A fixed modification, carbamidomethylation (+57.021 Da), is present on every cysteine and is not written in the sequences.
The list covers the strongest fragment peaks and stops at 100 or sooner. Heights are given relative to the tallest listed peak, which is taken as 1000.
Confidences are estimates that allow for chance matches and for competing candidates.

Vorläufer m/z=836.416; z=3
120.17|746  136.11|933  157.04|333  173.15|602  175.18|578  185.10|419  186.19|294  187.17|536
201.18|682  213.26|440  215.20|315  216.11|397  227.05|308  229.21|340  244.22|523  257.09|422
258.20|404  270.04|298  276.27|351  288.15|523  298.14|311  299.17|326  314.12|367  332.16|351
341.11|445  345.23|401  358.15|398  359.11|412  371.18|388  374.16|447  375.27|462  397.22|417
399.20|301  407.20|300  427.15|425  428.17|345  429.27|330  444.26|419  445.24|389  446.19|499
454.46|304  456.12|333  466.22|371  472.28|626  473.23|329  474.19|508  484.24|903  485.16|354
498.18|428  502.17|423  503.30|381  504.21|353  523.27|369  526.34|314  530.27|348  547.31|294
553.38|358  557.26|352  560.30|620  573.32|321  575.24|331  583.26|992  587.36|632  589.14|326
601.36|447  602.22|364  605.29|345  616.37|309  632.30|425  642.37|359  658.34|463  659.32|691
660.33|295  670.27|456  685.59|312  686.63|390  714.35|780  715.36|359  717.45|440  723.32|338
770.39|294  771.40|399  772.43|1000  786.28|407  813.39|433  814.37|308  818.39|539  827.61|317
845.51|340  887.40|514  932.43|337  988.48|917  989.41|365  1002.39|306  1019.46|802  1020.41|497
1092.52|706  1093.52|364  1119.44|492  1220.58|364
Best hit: [+43.0058]-VDTGSVLVESAGETMTDIVNAVTR
Confidence: 85%
Modified residues: carbamylation on the N-terminus
Order not fixed by the main ion series: V1-T3, G4-E13, V22-T23
Peak labels: {"772.43": "y7", "988.48": "y9", "659.32": "y6", "560.30": "y5", "175.18": "y1", "887.40": "y8", "446.19": "y4", "1119.44": "y10", "375.27": "y3", "359.11": "b3", "989.41": "y9 13C", "1220.58": "y11", "157.04": "y1-18", "660.33": "y6 13C"}

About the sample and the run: Organism(s): Salmonella phage SPN3US. Sample details: material: cells; medium: M9CA medium with glucose. Protein cleavage by trypsin. Instrument for these spectra: Orbitrap Fusion Lumos. Fragments were measured at unit resolution, so match them within 0.5 m/z.